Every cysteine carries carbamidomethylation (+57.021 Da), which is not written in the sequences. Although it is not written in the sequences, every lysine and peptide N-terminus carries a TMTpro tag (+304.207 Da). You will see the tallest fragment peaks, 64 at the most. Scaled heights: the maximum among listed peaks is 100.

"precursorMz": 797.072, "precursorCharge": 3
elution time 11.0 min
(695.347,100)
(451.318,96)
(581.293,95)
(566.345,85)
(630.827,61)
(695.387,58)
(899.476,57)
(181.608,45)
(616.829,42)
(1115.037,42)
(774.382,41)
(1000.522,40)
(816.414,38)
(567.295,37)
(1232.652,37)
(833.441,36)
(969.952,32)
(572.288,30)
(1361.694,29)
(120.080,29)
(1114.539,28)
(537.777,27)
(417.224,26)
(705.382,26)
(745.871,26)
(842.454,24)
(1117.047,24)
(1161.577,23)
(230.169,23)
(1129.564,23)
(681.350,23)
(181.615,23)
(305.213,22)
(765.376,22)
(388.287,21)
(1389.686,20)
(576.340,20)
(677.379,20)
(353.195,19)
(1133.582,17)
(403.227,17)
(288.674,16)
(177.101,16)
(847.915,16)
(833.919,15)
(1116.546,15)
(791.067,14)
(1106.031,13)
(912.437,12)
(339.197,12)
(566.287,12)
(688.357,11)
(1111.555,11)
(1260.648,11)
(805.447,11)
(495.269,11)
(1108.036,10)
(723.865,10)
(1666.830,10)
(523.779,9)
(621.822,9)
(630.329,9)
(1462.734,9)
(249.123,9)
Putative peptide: RDEQPSGSVETGFEDK
Reliability: 99%
Modifications: only the fixed ones
Formula: C89[13C]14H163N23[15N]4O37
Share of listed intensity explained: 74%
Protein: Poly(A) RNA polymerase, mitochondrial (MTPAP, Q9NVV4)
Species: Homo sapiens
Neutral mass: 2388.194 Da
Ions assigned:
  695.347 b10^2+
  451.318 y1
  581.293 b8^2+
  566.345 y2
  630.827 b9^2+
  695.387 y3
  899.476 y5
  774.382 b12^2+
  1000.522 y6
  816.414 b4-NH3
  1232.652 a9
  833.441 b4
  969.952 b15^2+
  572.288 b8-H2O^2+
  1361.694 a10
  120.080 immonium F
  537.777 b7^2+
  417.224 b4^2+
  705.382 b3
  745.871 b11^2+
  842.454 y4
  1161.577 b8
  1129.564 y7
  305.213 whole tag
  765.376 b12-H2O^2+
  1389.686 b10
  576.340 b2
  677.379 y3-H2O
  353.195 b3^2+
  1133.582 a8
  288.674 b2^2+
  847.915 b13^2+
  833.919 y13-H2O^2+
  791.067 p-H2O^3+
  912.437 b14^2+
  688.357 b3-NH3
  1111.555 y7-H2O
  1260.648 b9
  805.447 a4
  1666.830 y13-H2O
  621.822 b9-H2O^2+

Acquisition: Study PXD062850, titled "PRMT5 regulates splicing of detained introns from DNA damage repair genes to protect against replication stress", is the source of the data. Sample from Homo sapiens. The study asks why Merkel cell carcinoma cells are sensitive to PRMT5 inhibition. Cells were treated with a PRMT5 inhibitor for 4, 8 or 12 days and profiled by multiplexed TMT proteomics, alongside CRISPR screening and transcriptome analysis of detained intron splicing. Sample details: material: Merkel cell carcinoma cells. Proteolytic enzyme: trypsin. The measurements used Orbitrap Eclipse as the mass spectrometer and HCD for fragmentation.